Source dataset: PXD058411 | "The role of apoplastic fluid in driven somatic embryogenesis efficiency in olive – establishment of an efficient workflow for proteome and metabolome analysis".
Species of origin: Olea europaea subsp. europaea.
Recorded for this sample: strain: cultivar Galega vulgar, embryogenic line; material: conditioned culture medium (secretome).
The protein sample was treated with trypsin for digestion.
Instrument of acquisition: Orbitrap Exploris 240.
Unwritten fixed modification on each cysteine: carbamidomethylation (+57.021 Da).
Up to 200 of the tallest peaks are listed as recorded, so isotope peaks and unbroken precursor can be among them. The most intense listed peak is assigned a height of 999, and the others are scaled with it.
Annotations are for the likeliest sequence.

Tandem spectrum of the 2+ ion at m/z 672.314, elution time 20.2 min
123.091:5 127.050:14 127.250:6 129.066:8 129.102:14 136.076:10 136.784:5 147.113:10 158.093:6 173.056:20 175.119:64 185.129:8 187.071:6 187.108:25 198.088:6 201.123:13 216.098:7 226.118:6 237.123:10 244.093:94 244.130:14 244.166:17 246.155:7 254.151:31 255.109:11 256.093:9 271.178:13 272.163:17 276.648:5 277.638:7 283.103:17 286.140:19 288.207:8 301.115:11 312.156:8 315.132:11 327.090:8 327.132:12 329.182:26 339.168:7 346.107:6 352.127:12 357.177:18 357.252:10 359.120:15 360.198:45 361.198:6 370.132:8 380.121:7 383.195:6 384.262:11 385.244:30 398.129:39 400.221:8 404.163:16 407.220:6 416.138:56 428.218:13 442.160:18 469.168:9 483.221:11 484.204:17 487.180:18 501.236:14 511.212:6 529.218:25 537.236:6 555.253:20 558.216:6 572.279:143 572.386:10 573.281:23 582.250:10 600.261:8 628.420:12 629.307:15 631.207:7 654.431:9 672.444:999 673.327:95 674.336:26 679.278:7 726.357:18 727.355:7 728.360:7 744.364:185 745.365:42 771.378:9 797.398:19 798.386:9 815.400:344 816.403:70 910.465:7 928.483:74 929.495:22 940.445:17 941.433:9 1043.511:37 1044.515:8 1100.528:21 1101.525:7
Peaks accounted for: 175.119 [y1 +R]; 246.155 [y2 +A]; 360.198 [y3 +N]; 572.279 [y5 +PD]; 744.364 [y7 +AT]; 815.400 [y8 +A]; 928.483 [y9 +I]; 1043.511 [y10 +D]; 1100.528 [y11 +G]; 173.056 [b2 +GD]; 244.093 [b3 +A]; 301.115 [b4 +G]; 416.138 [b5 +D]; 529.218 [b6 +I]; 600.261 [b7 +A]; 158.093 [y1-17]; 555.253 [y5-17]; 726.357 [y7-18]; 910.465 [y9-18]; 283.103 [b4-18]; 398.129 [b5-18]; 511.212 [b6-18]; 582.250 [b7-18]; 216.098 [a3]; 129.066 [int AG]; 185.129 [int IA]; 187.071 [int DA]; 226.118 [int AAT-18]; 244.130 [int AAT]; 286.140 [int GDI]; 327.132 [int PDN]; 357.177 [int AGDI]; 359.120 [int DAGD]; 361.198 [y3 isotope]; 573.281 [y5 isotope]; 727.355 [y7-18 isotope]; 745.365 [y7 isotope]; 816.403 [y8 isotope]; 1044.515 [y10 isotope]; 1101.525 [y11 isotope]
Ranked matches:
  GDAGDIAATPDNAR | high
Explained intensity: 46%; Cleavages seen: 10 of 13; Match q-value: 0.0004; Protein: glucan endo-1,3-beta-D-glucosidase (OLEA9_A056682, A0A8S0V5F8)